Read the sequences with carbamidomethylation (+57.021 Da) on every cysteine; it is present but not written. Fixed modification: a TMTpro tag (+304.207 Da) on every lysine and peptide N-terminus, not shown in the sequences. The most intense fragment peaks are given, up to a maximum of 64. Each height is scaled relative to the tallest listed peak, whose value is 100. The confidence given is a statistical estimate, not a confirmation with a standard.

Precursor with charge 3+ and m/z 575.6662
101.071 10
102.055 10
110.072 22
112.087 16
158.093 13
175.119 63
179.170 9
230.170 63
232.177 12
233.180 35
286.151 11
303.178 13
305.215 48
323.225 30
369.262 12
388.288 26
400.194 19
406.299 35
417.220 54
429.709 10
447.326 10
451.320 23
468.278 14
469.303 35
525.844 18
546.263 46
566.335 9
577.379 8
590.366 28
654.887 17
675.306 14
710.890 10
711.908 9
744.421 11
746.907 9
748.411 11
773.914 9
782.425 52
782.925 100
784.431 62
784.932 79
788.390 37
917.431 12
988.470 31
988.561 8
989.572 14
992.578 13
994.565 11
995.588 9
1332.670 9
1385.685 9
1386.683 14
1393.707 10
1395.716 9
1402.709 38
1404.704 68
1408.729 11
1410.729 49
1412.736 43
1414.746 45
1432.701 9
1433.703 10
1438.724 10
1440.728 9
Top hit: KAELEENQR
Certainty: very high, 99%
PTMs: only the fixed ones | Chemical formula: C61[13C]14H127N17[15N]4O24 | Calculated mass: 1723.9714 Da | Explained intensity: 33% | Backbone bonds with an ion: 8 of 8 | Protein: Transcriptional regulator ATRX (ATRX, P46100) | Residues: 1409-1417 | Residues whose order the peaks leave open: none
Annotated peaks: imm(Q) 101.071, imm(E) 102.055, imm(R-NH3) 112.087, y1-NH3 158.093, y1 175.119, y2-NH3 286.151, y2 303.178, tag ion 305.215, b1^2 369.262, y3-NH3 400.194, y3 417.220, b3^2 469.303, b4^2 525.844, y4 546.263, b5^2 590.366, b6^2 654.887, y5 675.306, b7^2 711.908, y6 788.390, y7 917.431, y8 988.470

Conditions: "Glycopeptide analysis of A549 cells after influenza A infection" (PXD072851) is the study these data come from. The sample: organism: Homo sapiens; influenza A virus; strain: A549; material: cells; fraction: F14. The proteins had been digested by trypsin. The fragmentation method was HCD.